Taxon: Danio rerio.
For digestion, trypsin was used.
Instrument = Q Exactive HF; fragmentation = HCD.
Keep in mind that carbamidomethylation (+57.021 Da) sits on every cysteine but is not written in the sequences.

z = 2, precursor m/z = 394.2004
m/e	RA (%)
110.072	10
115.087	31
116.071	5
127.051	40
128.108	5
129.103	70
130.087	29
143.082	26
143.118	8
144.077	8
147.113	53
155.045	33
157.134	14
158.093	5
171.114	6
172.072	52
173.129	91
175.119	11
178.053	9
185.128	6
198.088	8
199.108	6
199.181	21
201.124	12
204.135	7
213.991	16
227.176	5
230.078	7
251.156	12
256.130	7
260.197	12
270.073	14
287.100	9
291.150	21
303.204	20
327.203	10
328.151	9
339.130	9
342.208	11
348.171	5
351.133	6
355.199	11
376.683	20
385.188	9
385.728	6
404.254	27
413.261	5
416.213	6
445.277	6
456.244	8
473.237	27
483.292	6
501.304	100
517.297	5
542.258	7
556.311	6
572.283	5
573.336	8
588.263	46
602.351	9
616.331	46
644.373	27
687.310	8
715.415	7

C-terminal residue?
Lysine, K.

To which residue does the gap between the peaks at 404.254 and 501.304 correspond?
That is a gap of 97.050, so it matches proline (P) (residue mass 97.053).

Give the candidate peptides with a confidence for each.
- GNDPTGVK (almost certain)

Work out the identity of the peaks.
y5 (501.30), y1-H2O (129.10), y1 (147.11), b2 (172.07), y6 (616.33), b2-NH3 (155.05), y1-NH3 (130.09), y4 (404.25), y3 (303.20), b3-NH3 (270.07), y5^2+ (251.16), int(PTGV) (355.20), b3 (287.10), a2 (144.08), int(PTG) (256.13), y5-H2O (483.29)

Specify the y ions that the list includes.
y1, y3, y4, y5 and y6.

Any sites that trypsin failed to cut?
Missed sites: 0.

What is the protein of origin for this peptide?
Cadherin-related family member 2 isoform X1 (cdhr2, A0ACD6B7S1), residues 1128 to 1135.

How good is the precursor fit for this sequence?
By calculation the m/z is 394.2009, which means an error of -1.2 ppm.